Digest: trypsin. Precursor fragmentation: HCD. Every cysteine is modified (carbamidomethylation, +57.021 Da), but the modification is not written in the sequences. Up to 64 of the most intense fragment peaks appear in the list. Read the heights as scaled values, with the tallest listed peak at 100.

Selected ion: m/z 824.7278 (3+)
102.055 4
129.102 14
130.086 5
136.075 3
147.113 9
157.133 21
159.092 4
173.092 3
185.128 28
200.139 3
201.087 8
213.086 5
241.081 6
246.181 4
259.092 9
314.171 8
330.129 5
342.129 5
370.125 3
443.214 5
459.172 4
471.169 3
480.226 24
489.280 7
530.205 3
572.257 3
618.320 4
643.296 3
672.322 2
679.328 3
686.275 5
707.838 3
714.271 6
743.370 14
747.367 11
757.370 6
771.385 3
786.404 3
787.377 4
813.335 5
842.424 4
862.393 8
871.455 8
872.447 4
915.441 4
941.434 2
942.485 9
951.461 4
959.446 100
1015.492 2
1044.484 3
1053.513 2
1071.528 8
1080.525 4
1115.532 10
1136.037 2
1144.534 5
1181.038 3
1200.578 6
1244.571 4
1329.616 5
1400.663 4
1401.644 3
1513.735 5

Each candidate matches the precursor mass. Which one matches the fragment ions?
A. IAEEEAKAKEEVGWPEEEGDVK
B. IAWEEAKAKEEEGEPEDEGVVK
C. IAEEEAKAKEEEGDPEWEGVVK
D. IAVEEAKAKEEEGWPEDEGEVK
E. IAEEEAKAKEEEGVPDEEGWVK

The peptide is IAEEEAKAKEEEGVPDEEGWVK (E). Matched fragment ions of the b and y series: 13 for A, 7 for B, 16 for C, 4 for D and 24 for E.

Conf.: near certain
Matched peaks:
ion	m/z
y1 +K	147.113
y2 +V	246.181
y4 +GW	489.280
y5 +E	618.320
y6 +E	747.367
y7 +D	862.393
y8 +P	959.446
y8 2+	480.226
y10 +GV	1115.532
y11 +E	1244.571
y16 2+	915.441
y18 2+ +EA	1015.492
y20 2+ +EE	1144.534
b2 +IA	185.128
b3 +E	314.171
b4 +E	443.214
b5 +E	572.257
b6 +A	643.296
b7 +K	771.385
b8 +A	842.424
b12 2+	679.328
b13 2+ +G	707.838
b14 +V	1513.735
b14 2+	757.370
y1-H2O	129.102
y1-NH3	130.086
y8-H2O	941.434
a2	157.133
internal AE-CO	173.092
internal AK	200.139
internal AE	201.087
internal PD	213.086
internal EE-H2O	241.081
internal EE	259.092
internal AEE	330.129
internal PDE	342.129
internal AEEE	459.172
internal PDEE	471.169
internal PDEEGW	714.271
imm. E	102.055
imm. W	159.092